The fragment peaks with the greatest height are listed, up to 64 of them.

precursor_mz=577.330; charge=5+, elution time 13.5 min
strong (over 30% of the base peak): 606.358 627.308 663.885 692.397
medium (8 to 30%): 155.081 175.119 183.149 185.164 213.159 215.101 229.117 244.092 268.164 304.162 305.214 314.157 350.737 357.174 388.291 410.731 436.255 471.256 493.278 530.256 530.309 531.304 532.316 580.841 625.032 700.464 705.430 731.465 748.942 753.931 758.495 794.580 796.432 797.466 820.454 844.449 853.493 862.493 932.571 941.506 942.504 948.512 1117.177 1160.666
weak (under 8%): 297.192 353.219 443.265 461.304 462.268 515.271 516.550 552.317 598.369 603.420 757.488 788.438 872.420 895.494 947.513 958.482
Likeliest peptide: (+304.21)-MGLVDQLVEPLGPGLK(+304.21)PPEER, 99%
Modifications: a TMTpro tag on the N-terminus and a TMTpro tag on K16 | Molecular formula: C117[13C]14H218N28[15N]4O37S | Monoisotopic mass: 2881.6232 Da | Bonds covered: 16 of 20 | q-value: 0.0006 | From protein: Trifunctional enzyme subunit alpha, mitochondrial (HADHA, P40939) | Residues: 215-235 | Order not shown by the fragments: L7-V8, P13-L15, P18-E19
Ions assigned: internal GP at 155.081, y1 at 175.119, internal LV-CO at 185.164, internal LV at 213.159, internal VD at 215.101, internal VE at 229.117, internal DQ at 244.092, internal PLG at 268.164, y2 at 304.162, tag ion at 305.214, y5²⁺ at 314.157, internal DQL at 357.174, b1 at 436.255, b2 at 493.278, y4 at 530.256, y6²⁺ at 530.309, b3 at 606.358, y5 at 627.308, y9²⁺ at 663.885, y10²⁺ at 692.397, internal PGLK(+304.21) at 700.464, b4 at 705.430, y11²⁺ at 748.942, y12²⁺ at 797.466, b5 at 820.454, b6 at 948.512, b8 at 1160.666

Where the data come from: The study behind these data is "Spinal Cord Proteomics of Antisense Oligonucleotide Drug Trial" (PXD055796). Material from Homo sapiens was analysed. Sample conditions: run type: fraction series; material: spinal cord tissue; extract: high-pH reversed-phase peptide fraction; fraction: 06. The proteins underwent trypsin digestion. The fragmentation method was HCD, and the measurements were made on Orbitrap Astral.